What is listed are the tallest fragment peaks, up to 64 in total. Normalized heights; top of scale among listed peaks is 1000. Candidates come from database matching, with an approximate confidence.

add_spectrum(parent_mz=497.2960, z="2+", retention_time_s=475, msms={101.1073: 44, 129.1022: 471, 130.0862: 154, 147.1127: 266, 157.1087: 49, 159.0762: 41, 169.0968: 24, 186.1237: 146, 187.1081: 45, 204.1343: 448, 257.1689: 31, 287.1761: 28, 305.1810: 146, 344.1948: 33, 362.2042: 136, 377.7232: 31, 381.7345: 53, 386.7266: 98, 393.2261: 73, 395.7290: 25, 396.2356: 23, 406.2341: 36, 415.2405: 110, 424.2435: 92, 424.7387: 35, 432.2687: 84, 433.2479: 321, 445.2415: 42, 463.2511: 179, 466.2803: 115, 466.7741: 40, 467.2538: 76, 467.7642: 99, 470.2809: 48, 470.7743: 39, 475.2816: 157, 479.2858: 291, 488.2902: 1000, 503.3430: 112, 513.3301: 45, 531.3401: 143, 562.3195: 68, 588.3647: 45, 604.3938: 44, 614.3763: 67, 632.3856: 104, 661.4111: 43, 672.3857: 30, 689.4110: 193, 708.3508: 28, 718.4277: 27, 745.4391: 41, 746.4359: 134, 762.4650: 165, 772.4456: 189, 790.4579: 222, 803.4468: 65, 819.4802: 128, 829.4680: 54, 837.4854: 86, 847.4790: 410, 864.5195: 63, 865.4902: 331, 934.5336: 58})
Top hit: RFKVTGTGK
Est. probability: 99%
PTMs: none
Monoisotopic mass: 992.5767 Da
Error: +0.7 ppm
Bond coverage: 7 of 8
Protein's organism: Akkermansia muciniphila
Neutral mass: 992.577 Da
Stretches of unproven order: F2-K3
Fragment matches: 147.1127 (y1) | 204.1343 (y2) | 305.1810 (y3) | 362.2042 (y4) | 463.2511 (y5) | 562.3195 (y6) | 837.4854 (y8) | 432.2687 (b3) | 531.3401 (b4) | 632.3856 (b5) | 689.4110 (b6) | 790.4579 (b7) | 395.7290 (b7^2+) | 847.4790 (b8) | 424.2435 (b8^2+) | 129.1022 (y1-H2O) | 130.0862 (y1-NH3) | 186.1237 (y2-H2O) | 187.1081 (y2-NH3) | 344.1948 (y4-H2O) | 445.2415 (y5-H2O) | 819.4802 (y8-H2O) | 415.2405 (b3-NH3) | 513.3301 (b4-H2O) | 257.1689 (b4-H2O^2+) | 614.3763 (b5-H2O) | 672.3857 (b6-NH3) | 772.4456 (b7-H2O) | 386.7266 (b7-H2O^2+) | 829.4680 (b8-H2O) | 503.3430 (a4) | 604.3938 (a5) | 661.4111 (a6) | 762.4650 (a7) | 488.2902 (precursor-H2O^2+) | 159.0762 (int. TG) | 101.1073 (immonium K)

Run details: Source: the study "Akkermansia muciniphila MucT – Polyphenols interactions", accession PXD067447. Material from Akkermansia muciniphila ATCC BAA-835 was analysed. The sample: strain: MucT (ATCC BAA-835); material: cells; medium: basal medium; treatment: vehicle control; time: 12 h. The protein sample was treated with trypsin for digestion. How were the spectra acquired? On Orbitrap Exploris 480, using HCD.